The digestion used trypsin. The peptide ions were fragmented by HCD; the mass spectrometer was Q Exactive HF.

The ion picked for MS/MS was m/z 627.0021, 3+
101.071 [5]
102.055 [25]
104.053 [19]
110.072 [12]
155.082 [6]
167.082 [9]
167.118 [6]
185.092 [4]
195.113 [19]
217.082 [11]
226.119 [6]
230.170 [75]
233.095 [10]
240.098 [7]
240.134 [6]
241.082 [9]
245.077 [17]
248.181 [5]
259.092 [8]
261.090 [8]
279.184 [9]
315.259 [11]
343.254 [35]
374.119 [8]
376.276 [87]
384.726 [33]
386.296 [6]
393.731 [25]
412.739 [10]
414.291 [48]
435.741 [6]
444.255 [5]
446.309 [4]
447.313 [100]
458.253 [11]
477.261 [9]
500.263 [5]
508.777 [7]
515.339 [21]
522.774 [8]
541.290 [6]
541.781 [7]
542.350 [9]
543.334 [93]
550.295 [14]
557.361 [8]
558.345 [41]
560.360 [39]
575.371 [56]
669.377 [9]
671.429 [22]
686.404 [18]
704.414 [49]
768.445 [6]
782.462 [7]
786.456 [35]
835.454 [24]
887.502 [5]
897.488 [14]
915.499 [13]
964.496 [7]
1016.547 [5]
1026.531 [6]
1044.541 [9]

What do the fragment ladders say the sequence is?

The 3+ precursor at m/z 627.0021 corresponds to a neutral mass of 1877.984 Da.

y ions: C-terminus first, starting mass water plus a proton (19.018):
y1 376.276: +357.258 = K(+229.16)
y2 447.313: +71.037 = A
y3 575.371: +128.058 = Q
y4 704.414: +129.043 = E
y5 835.454: +131.040 = M
y6 964.496: +129.042 = E
Last y ion to MH+: 914.50 = an unassigned stretch

b series, read from the N-terminus, beginning at a proton (1.007):
b(n) 671.429: +670.422 = an unassigned stretch
b(n) 786.456: +115.027 = D
b(n) 915.499: +129.043 = E
b(n) 1044.541: +129.042 = E

Partial sequence: [670.422 Da]DEEMEQAK(tmt).

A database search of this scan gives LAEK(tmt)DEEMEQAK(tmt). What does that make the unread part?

LAEK(tmt) weighs 670.422, for the gap of 670.422.
Whole peptide: calculated 1877.981 Da, measured 1877.984.

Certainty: near certain, 99%
Marked peaks:
  101.071 imm Q
  102.055 imm E
  104.053 imm M
  167.118 b2-H2O+
  217.082 int(DE-CO)
  230.170 whole tag
  233.095 int(EM-CO)
  241.082 int(EE-H2O)
  245.077 int(DE)
  259.092 int(EE)
  261.090 int(EM)
  374.119 int(DEE)
  376.276 y1+
  384.726 b5-H2O++
  393.731 b5++
  447.313 y2+
  458.253 b6++
  522.774 b7++
  557.361 y3-H2O+
  558.345 y3-NH3+
  575.371 y3+
  671.429 b4+
  686.404 y4-H2O+
  704.414 y4+
  768.445 b5-H2O+
  786.456 b5+
  835.454 y5+
  887.502 a6+
  897.488 b6-H2O+
  915.499 b6+
  964.496 y6+
  1016.547 a7+
  1026.531 b7-H2O+
  1044.541 b7+